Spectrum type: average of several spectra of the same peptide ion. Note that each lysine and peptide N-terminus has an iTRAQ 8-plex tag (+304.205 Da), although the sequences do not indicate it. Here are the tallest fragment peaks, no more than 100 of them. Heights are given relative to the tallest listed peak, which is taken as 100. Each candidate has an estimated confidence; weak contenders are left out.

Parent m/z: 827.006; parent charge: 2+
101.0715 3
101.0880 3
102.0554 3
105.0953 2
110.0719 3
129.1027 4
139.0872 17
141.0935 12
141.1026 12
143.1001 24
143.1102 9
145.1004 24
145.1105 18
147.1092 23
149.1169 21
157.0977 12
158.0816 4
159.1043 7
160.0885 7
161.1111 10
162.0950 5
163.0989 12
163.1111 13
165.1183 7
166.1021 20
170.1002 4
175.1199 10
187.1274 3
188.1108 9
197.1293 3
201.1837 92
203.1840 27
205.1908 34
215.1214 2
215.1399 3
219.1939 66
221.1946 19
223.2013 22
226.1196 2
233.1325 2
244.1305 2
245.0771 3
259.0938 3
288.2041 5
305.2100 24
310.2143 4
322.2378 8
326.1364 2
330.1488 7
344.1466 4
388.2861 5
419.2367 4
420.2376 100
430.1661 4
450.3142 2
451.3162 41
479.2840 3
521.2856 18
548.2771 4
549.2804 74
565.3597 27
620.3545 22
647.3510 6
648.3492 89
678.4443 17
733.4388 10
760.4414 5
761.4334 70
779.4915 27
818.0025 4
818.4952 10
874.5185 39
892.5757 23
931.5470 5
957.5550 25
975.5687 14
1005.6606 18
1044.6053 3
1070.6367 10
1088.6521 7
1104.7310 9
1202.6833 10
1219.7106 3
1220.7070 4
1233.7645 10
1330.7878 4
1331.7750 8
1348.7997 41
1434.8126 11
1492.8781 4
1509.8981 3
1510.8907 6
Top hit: DEVILTLNK
Estimated confidence: 99%
Mods: only the fixed ones
Molecular formula: C60[13C]14H129N17[15N]2O22
Monoisotopic mass: 1651.9970 Da
Share of listed intensity explained: 49%
Bond coverage: 8 of 8
From protein: DNA-directed RNA polymerase subunit alpha (rpoA, P0A7Z4)
Residues: 96-104
Organism: Escherichia coli
Order not shown by the fragments: none
Assignments: [(102.0554, "immonium E"), (197.1293, "int LT-H2O"), (215.1399, "int LT"), (305.2100, "whole tag"), (420.2376, "b1"), (451.3162, "y1"), (521.2856, "a2"), (549.2804, "b2"), (565.3597, "y2"), (620.3545, "a3"), (648.3492, "b3"), (678.4443, "y3"), (733.4388, "a4"), (761.4334, "b4"), (779.4915, "y4"), (818.0025, "p-H2O^2"), (818.4952, "p-NH3^2"), (874.5185, "b5"), (892.5757, "y5"), (957.5550, "b6-H2O"), (975.5687, "b6"), (1005.6606, "y6"), (1070.6367, "b7-H2O"), (1088.6521, "b7"), (1104.7310, "y7"), (1202.6833, "b8"), (1233.7645, "y8")]

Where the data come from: Source organism: Escherichia coli. Precursors were fragmented using HCD.